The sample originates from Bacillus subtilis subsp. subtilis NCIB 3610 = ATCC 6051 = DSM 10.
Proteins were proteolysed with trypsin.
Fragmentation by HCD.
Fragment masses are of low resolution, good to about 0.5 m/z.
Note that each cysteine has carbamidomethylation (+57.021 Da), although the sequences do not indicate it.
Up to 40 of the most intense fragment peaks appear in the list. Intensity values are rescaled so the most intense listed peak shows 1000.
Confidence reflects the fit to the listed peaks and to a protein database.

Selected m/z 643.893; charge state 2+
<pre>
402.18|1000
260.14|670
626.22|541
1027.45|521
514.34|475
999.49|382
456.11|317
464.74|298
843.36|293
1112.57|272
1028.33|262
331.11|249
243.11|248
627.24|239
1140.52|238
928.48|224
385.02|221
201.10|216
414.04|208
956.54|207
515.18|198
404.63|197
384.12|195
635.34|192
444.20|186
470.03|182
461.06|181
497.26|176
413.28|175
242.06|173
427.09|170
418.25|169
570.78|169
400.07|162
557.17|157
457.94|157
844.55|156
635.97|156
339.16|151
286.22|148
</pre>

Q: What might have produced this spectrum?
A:
* RKETLSQLAIK - 99%

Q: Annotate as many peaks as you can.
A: 260.14 y2+, 331.11 y3+, 444.20 y4+, 414.04 b3+, 515.18 b4+, 843.36 b7+, 956.54 b8+, 1027.45 b9+, 514.34 b9++, 1140.52 b10+, 570.78 b10++, 242.06 y2-H2O+, 243.11 y2-NH3+, 427.09 y4-NH3+, 497.26 b4-H2O+, 928.48 a8+, 999.49 a9+, 1112.57 y10-H2O+ or a10+, 844.55 b7+ iso1, 1028.33 b9+ iso1

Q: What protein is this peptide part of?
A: RNA-binding protein KhpB (khpB, Q01620), residues 142 to 152.

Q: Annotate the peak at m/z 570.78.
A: m/z 570.78 is identified as b10++, representing the first 10 residues (RKETLSQLAI), charge 2+.